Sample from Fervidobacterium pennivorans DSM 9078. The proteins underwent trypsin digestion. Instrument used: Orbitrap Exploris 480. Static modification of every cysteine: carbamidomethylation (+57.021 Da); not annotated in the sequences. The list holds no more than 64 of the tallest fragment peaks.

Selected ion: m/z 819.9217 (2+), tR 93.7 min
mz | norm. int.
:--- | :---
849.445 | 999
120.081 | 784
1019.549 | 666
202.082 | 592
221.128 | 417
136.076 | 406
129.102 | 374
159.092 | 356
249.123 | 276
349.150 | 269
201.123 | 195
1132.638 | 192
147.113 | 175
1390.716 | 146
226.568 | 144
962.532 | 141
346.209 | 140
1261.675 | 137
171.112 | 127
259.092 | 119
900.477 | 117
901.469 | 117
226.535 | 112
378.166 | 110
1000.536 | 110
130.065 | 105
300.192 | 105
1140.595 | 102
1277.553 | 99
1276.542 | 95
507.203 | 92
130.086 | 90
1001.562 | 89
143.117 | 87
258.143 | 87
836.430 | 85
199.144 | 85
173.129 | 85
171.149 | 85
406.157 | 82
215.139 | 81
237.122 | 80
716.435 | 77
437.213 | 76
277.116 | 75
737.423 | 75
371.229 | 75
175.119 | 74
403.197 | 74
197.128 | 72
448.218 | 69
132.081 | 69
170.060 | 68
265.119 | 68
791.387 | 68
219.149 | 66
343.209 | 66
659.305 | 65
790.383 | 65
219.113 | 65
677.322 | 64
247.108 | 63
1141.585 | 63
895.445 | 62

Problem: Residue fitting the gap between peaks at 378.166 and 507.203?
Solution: The match is glutamate (E): gap 129.037, residue mass 129.043.

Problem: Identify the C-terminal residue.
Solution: Phenylalanine (F).

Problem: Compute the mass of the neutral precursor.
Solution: 1637.829 Da, which is the difference m/z − 1.00728 multiplied by 2.

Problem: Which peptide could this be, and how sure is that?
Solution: TFEELGLPTTIRDF
Confidence in the match: 0.99

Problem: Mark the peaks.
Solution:
120.081,Imm-F
143.117,int. LG-CO
171.112,int. LG
197.128,int. TI-H2O
215.139,int. TI
221.128,a_2
249.123,b_2
259.092,int. EE
277.116,int. FE
378.166,b_3
437.213,y_3
507.203,b_4
659.305,b_6-H2O
677.322,b_6
849.445,y_7
962.532,y_8
1019.549,y_9
1132.638,y_10
1261.675,y_11
1390.716,y_12

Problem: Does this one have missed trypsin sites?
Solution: Yes, 1; the enzyme did not cut after R12.